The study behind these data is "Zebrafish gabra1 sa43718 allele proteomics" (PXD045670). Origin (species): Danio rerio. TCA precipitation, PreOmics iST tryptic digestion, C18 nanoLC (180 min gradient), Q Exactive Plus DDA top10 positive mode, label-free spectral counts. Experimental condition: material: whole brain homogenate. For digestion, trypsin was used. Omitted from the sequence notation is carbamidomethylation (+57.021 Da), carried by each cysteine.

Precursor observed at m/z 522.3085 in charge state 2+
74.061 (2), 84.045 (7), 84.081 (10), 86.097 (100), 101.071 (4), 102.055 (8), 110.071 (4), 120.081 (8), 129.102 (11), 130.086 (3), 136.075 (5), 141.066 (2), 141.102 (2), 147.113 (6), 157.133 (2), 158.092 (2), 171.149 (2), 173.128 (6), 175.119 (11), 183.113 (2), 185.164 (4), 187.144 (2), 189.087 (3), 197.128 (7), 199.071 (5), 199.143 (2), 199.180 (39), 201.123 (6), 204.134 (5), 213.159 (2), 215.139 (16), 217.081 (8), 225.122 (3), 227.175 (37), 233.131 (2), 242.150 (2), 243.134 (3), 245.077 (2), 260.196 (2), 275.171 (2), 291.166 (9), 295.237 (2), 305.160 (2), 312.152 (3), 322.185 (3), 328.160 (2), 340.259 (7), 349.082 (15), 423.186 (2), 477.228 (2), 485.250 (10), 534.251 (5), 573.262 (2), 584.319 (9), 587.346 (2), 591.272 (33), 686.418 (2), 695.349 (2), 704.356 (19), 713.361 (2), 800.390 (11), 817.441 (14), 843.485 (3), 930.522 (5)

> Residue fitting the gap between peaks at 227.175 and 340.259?
The gap comes to 113.084. The residue that fits is leucine or isoleucine (L/I), residue mass 113.084.

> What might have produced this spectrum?
LLLLGGGESGK
Confidence: confident
Alternatives: none found

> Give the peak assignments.
84.045 is immonium E-H2O; 84.081 is immonium K-NH3; 86.097 is immonium L/I; 102.055 is immonium E; 129.102 is y1-H2O; 130.086 is y1-NH3; 147.113 is y1; 189.087 is int. ES-CO; 199.071 is int. ES-H2O; 199.180 is a2; 204.134 is y2; 217.081 is int. ES; 227.175 is b2; 291.166 is y3; 340.259 is b3; 477.228 is y5; 534.251 is y6; 573.262 is y7-H2O; 591.272 is y7; 704.356 is y8; 817.441 is y9; 930.522 is y10
Apparently also in the isolation window: ELSEVYFR [z=2] - 175.119 is y1; 243.134 is b2; 322.185 is y2; 485.250 is y3; 584.319 is y4; 713.361 is y5; 800.390 is y6